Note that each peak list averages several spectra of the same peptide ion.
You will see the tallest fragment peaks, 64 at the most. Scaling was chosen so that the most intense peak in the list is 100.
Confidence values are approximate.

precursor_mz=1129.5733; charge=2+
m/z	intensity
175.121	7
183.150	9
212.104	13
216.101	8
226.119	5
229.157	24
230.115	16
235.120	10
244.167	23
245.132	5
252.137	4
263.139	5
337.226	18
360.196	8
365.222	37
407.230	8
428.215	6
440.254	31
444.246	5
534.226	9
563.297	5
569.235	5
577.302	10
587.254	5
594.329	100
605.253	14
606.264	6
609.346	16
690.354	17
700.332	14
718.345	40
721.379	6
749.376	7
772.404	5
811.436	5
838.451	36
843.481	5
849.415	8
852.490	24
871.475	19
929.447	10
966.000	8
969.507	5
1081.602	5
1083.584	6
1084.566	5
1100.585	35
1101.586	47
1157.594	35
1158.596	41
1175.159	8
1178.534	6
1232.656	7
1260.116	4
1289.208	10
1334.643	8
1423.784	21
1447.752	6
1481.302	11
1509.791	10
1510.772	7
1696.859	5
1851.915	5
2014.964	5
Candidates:
#1 TNLPHWWQN[Deamidated]GVIYQIYPK (confidence 0.90)
PTMs: deamidation on N9; Elemental formula: C109H152N26O27; Bonds covered: 8 of 17; Order not fixed by the main ion series: T1-N2, L3-H5, W7-N9, G10-V11, Y13-I15, P17-K18
Explained peaks:
175.121	7	?
183.150	9	?
212.104	13	?
216.101	8	b2
226.119	5	?
229.157	24	?
230.115	16	?
235.120	10	?
244.167	23	y2
245.132	5	?
252.137	4	?
263.139	5	?
337.226	18	?
360.196	8	?
365.222	37	?
407.230	8	y3
428.215	6	?
440.254	31	?
444.246	5	?
534.226	9	?
563.297	5	b5
569.235	5	?
577.302	10	?
587.254	5	?
594.329	100	?
605.253	14	?
606.264	6	?
609.346	16	?
690.354	17	?
700.332	14	?
718.345	40	?
721.379	6	a6
749.376	7	b6
772.404	5	?
811.436	5	y6
838.451	36	?
843.481	5	?
849.415	8	?
852.490	24	?
871.475	19	?
929.447	10	?
966.000	8	?
969.507	5	?
1081.602	5	?
1083.584	6	?
1084.566	5	?
1100.585	35	?
1101.586	47	?
1157.594	35	?
1158.596	41	?
1175.159	8	?
1178.534	6	b9
1232.656	7	?
1260.116	4	?
1289.208	10	?
1334.643	8	b11
1423.784	21	?
1447.752	6	b12
1481.302	11	?
1509.791	10	y12
1510.772	7	y12 13C
1696.859	5	?
1851.915	5	b15
2014.964	5	b16

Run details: The sample was sourced from Escherichia coli. Ions fragmented via HCD.